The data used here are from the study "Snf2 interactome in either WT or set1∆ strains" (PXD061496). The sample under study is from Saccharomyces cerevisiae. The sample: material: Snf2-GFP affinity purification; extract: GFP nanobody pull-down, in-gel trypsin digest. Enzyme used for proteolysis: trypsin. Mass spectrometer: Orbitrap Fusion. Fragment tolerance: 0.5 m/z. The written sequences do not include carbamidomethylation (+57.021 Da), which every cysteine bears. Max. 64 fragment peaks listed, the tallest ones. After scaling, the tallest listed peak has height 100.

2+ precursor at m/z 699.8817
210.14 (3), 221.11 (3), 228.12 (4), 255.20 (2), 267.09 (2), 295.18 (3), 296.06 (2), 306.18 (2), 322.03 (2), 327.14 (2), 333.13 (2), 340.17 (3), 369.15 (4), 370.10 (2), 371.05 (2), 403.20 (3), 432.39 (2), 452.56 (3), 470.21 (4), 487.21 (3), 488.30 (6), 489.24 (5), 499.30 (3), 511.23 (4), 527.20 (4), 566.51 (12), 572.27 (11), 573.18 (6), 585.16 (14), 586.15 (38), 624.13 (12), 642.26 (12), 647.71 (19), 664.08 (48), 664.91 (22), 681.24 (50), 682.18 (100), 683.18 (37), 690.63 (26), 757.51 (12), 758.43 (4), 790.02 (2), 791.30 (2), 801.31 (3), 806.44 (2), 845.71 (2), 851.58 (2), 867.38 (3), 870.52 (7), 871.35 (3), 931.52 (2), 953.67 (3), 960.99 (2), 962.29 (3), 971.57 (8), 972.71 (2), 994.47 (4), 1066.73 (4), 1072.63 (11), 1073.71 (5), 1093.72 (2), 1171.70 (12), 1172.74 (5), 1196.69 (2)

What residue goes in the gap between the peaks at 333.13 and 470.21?
Observed difference: 137.08. Matching residue: histidine (H). Residue mass: 137.06.

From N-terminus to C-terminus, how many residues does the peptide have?
Its length is 13 residues.

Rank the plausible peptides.
#1 VQVTTLSSIHEGK	99%

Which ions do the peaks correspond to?
210.14 is b_2-H2O | 228.12 is b_2 | 333.13 is y_3 | 470.21 is y_4 | 586.15 is y_11²⁺ | 690.63 is parent-H2O²⁺ | 757.51 is y_7 | 758.43 is y_7 isotope | 870.52 is y_8 | 871.35 is y_8 isotope | 971.57 is y_9 | 972.71 is y_9 isotope | 1066.73 is b_10 | 1072.63 is y_10 | 1073.71 is y_10 isotope | 1171.70 is y_11 | 1172.74 is y_11 isotope

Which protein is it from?
Altered inheritance of mitochondria protein 9, mitochondrial (AIM9, P40053), residues 139 to 151.

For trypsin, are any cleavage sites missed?
The peptide contains none.